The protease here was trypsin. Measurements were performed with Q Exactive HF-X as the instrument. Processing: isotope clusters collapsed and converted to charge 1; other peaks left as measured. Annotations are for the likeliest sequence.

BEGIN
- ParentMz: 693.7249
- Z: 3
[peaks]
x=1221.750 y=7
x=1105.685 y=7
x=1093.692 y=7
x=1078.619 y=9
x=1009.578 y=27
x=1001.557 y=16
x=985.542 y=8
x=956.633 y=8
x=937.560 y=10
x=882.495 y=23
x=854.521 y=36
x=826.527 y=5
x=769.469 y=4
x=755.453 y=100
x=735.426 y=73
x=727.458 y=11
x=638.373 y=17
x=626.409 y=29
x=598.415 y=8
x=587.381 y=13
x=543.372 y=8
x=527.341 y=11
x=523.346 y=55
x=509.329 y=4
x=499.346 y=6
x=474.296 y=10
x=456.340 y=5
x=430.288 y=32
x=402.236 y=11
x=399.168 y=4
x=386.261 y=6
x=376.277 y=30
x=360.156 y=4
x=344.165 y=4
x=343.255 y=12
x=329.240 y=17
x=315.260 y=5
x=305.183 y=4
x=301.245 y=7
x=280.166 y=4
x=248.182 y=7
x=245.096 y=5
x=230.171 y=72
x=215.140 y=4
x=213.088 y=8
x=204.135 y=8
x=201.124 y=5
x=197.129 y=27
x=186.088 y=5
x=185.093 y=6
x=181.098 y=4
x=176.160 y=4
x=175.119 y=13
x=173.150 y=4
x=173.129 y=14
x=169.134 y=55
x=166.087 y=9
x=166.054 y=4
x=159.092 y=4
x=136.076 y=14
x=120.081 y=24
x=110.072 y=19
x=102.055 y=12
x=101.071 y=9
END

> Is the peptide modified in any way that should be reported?
Yes, record a TMT 6/10/11-plex tag on the N-terminus, oxidation on M7 and a TMT 6/10/11-plex tag on K14.

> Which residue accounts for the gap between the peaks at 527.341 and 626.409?
The interval measures 99.068 and matches valine (V), residue mass 99.068.

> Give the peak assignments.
{"376.28": "y1 +K[+229.1629]", "523.35": "y2 +F", "638.37": "y3 +D", "735.43": "y4 +P", "882.50": "y5 +F", "1078.62": "y7 +PV", "329.24": "b1 +[+229.1629]-V", "430.29": "b2 +T", "527.34": "b3 +P", "626.41": "b4 +V", "755.45": "b5 +E", "854.52": "b6 +V", "1001.56": "b7 +M[+15.9949]", "509.33": "b3-H2O", "937.56": "b7-CH4SO", "301.25": "a1", "499.35": "a3", "598.42": "a4", "727.46": "a5", "826.53": "a6", "169.13": "int. PV-CO", "185.09": "int. PD-CO", "197.13": "int. PV", "213.09": "int. PD", "245.10": "int. M[+15.9949]P", "344.17": "int. VM[+15.9949]P", "360.16": "int. FPD", "102.06": "immonium E", "120.08": "immonium F", "230.17": "tag ion"}

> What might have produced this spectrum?
[+229.1629]-VTPVEVM[+15.9949]PVFPDFK[+229.1629]
Confidence in the match: very high

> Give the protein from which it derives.
RNA polymerase II-associated factor 1 homolog (PAF1, Q8N7H5), residues 199 to 212.

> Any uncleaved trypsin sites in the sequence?
No, none.

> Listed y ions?
y1, y2, y3, y4, y5 and y7.